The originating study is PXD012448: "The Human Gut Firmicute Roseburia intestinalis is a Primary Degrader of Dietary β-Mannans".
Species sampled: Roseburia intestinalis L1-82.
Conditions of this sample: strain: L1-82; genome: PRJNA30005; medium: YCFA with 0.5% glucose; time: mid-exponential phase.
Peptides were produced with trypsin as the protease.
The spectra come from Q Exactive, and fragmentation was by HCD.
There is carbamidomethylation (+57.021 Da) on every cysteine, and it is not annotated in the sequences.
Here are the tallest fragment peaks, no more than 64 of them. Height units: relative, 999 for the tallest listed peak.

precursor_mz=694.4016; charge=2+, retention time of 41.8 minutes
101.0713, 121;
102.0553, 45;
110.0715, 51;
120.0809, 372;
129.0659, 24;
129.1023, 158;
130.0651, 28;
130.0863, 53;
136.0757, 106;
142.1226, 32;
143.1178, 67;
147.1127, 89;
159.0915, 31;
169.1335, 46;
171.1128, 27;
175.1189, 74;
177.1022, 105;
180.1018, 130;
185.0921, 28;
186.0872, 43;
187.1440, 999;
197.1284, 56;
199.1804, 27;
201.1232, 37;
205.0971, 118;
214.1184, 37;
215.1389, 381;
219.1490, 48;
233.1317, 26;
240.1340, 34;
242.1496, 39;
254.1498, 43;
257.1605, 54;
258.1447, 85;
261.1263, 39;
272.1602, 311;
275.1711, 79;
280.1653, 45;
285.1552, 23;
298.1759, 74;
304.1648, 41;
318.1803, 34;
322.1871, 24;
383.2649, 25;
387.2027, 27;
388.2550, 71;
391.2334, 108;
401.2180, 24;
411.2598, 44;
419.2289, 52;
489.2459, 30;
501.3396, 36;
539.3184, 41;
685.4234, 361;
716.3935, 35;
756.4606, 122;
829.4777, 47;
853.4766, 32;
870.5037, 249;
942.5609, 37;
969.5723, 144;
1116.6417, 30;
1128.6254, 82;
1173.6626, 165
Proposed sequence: TLGFVNAPSLLQK (65%); TLGFVNAPSLIQK (30%)
The I/L forms fit the peaks equally well.
Interpreted peaks under the best match:
a2	187.1440
b2	215.1389
immonium F	120.0809
y6	685.4234
b3	272.1602
y8	870.5037
y11	1173.6626
y1-H2O	129.1023
y9	969.5723
y7	756.4606
immonium Q	101.0713
internal GF	205.0971
a4	391.2334
internal GF-CO	177.1022
y1	147.1127
y2-NH3	258.1447
y2	275.1711
internal PSL	298.1759
y3	388.2550
internal LG-CO	143.1178
b2-H2O	197.1284
y2-H2O	257.1605
y1-NH3	130.0863
b4	419.2289
internal PSL-H2O	280.1653
internal PSLL	411.2598
internal NA	186.0872
b3-H2O	254.1498
internal PSLLQ	539.3184
internal GFV	304.1648
internal LQ	242.1496
internal VN	214.1184
internal SL	201.1232
y4	501.3396
internal LGF	318.1803
y8-NH3	853.4766
y10	1116.6417
internal PS	185.0921
internal LG	171.1128
b4-H2O	401.2180
internal VNA	285.1552
Probable co-eluting peptide: LM(ox)GEILLEVAER (2+, m/z 694.88): y1 175.1189, b2 261.1263, y6 716.3935, y7 829.4777, y8 942.5609, y10 1128.6254